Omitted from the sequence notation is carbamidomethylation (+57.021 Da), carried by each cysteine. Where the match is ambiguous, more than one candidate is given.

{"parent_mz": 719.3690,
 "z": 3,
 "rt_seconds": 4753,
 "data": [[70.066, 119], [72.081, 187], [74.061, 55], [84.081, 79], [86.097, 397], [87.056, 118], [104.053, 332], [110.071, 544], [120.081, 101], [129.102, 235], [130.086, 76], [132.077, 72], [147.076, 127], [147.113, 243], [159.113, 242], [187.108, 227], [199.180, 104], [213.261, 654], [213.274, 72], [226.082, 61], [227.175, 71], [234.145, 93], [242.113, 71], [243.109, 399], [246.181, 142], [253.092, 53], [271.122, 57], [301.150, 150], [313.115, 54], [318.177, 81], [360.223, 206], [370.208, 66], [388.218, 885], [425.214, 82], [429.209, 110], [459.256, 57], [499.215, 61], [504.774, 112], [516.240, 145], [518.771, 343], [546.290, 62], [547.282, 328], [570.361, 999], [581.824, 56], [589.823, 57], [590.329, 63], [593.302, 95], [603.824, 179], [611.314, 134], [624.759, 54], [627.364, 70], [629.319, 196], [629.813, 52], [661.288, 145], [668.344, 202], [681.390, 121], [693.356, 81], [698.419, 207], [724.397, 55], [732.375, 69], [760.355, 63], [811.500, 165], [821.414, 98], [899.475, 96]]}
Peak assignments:
* 147.113 = y1
* 74.061 = y1++
* 234.145 = y2
* 388.218 = y4
* 459.256 = y5
* 546.290 = y6
* 693.356 = y7
* 821.414 = y9
* 629.319 = y13++
* 899.475 = b8
* 518.771 = b9++
* 547.282 = b10++
* 603.824 = b11++
* 668.344 = b12++
* 732.375 = b14++
* 129.102 = y1-H2O
* 130.086 = y1-NH3
* 370.208 = y4-H2O
* 271.122 = b2-NH3
* 242.113 = PGS internal
* 70.066 = immonium P
* 84.081 = immonium K-NH3
* 86.097 = immonium L/I
* 87.056 = immonium N
* 104.053 = immonium M
* 110.071 = immonium H
* 120.081 = immonium F
Possible peptides: {"MRNPSLSLHGIEGAFSAPGSK": 0.99}
Molecular formula: C93H150N28O29S
Mass error: +0.3 ppm
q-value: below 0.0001
Source protein: Glutamate carboxypeptidase (CNAG_00176, J9VDE9)
Location: 310-330
Taxon: Cryptococcus neoformans
Neutral mass: 2155.085 Da

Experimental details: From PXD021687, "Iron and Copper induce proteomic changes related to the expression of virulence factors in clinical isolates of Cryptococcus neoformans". Sample: Cryptococcus neoformans VNI. Protease used: trypsin. Instrument: Q Exactive HF.